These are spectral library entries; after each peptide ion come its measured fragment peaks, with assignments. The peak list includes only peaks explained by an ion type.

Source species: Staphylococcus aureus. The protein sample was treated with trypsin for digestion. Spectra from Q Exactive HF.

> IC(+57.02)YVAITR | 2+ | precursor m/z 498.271
72.081 178 imm(V)
86.097 999 imm(L/I)
112.087 25 imm(R-17)
133.043 46 imm(C(cam))
136.076 308 imm(Y)
158.093 41 y1-17
175.119 157 y1
235.144 32 int. YV-28
246.127 34 a2
259.140 66 y2-17
263.139 47 int. YV
274.122 76 b2
276.166 26 y2
296.106 97 int. C(+57.02)Y-28
324.101 33 int. C(+57.02)Y
334.176 58 int. YVA
389.251 29 y3
423.170 31 int. C(+57.02)YV
460.288 114 y4
559.356 132 y5
722.420 196 y6
882.454 61 y7
Reliability: 99%

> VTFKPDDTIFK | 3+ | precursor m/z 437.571
101.108 19 imm(K)
120.081 251 imm(F)
129.103 999 y1-18
130.087 85 y1-17
147.113 120 y1
173.129 120 a2
201.123 42 b2
276.171 67 y2-18
294.182 142 y2
314.099 17 int. DDT-18
328.114 169 int. PDD
332.108 14 int. DDT
407.266 33 y3
418.215 19 y7^2
429.162 174 int. PDDT
482.260 14 y8^2
508.314 52 y4
542.246 61 int. PDDTI
623.340 44 y5
689.317 15 int. PDDTIF
738.367 28 y6
817.411 24 y7-18
835.420 204 y7
963.518 24 y8
Reliability: 99%

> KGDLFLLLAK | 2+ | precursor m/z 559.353
84.081 999 imm(K-17)
86.097 601 imm(L/I)
101.108 40 a1
120.081 280 imm(F)
129.102 623 y1-18
130.086 230 y1-17
147.113 309 y1
157.134 26 int. LA-28
185.129 36 int. LA
199.181 36 int. LL-28
200.139 49 y2-18
201.123 62 y2-17
218.150 209 y2
227.176 73 int. LL
229.119 42 int. DL
233.165 29 int. LF-28
261.160 100 int. LF
284.124 54 b3-17
286.140 76 int. GDL
301.151 57 b3
331.234 98 y3
374.243 81 int. LFL
376.187 63 int. DLF
386.240 40 a4
396.225 24 b4-18
414.236 25 b4
433.208 53 int. GDLF
444.318 67 y4
533.307 44 a5
557.403 34 y5
561.303 63 b5
646.391 30 a6
674.387 148 b6
704.470 31 y6
759.474 28 a7
787.471 115 b7
989.601 37 y9
Reliability: 99%

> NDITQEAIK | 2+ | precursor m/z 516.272
74.061 73 imm(T)
84.045 159 imm(E-18)
84.081 247 imm(K-17)
86.097 999 imm(L/I)
87.056 324 a1
88.040 402 imm(D)
101.071 183 imm(Q)
102.055 148 imm(E)
129.103 289 y1-18
130.087 257 y1-17
147.113 394 y1
173.092 76 int. EA-28
183.077 70 int. EA-18
201.087 88 int. EA
201.124 188 int. DI-28
202.082 418 a2
212.067 76 b2-18
213.051 89 b2-17
229.119 72 int. DI
230.077 655 b2
230.114 301 int. TQ
258.109 99 int. QE
260.197 155 y2
315.166 59 a3
329.146 130 int. QEA
331.234 193 y3
343.161 106 b3
359.156 243 int. TQE
430.194 291 int. TQEA
442.267 65 y4-18
460.277 157 y4
571.308 102 y5-17
588.336 93 y5
689.383 381 y6
802.466 76 y7
Reliability: 99%

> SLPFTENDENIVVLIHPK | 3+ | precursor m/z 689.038
147.113 144 y1
173.129 999 a2
201.123 159 b2
226.155 134 y2-18
244.166 641 y2
312.228 175 int. IVV
328.165 120 int. PFT-18
341.109 69 int. END-18
346.176 180 int. PFT
359.120 111 int. END
363.214 198 y3-18
364.235 340 int. LIH
381.224 519 y3
425.312 97 int. IVVL
460.167 92 int. TEND
463.302 395 int. VLIH
473.164 60 int. NDEN
475.219 184 int. PFTE
494.308 221 y4
589.262 111 int. PFTEN
607.392 524 y5
704.289 402 int. PFTEND
706.461 912 y6
805.529 548 y7
918.615 87 y8
1032.656 72 y9
Reliability: 99%

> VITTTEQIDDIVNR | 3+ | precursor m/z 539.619
158.092 217 y1-17
175.119 999 y1
185.165 458 a2
213.160 246 b2
272.136 288 y2-17
289.161 254 y2
314.208 161 b3
388.230 430 y3
501.314 406 y4
616.341 334 y5
731.369 508 y6
Reliability: 99%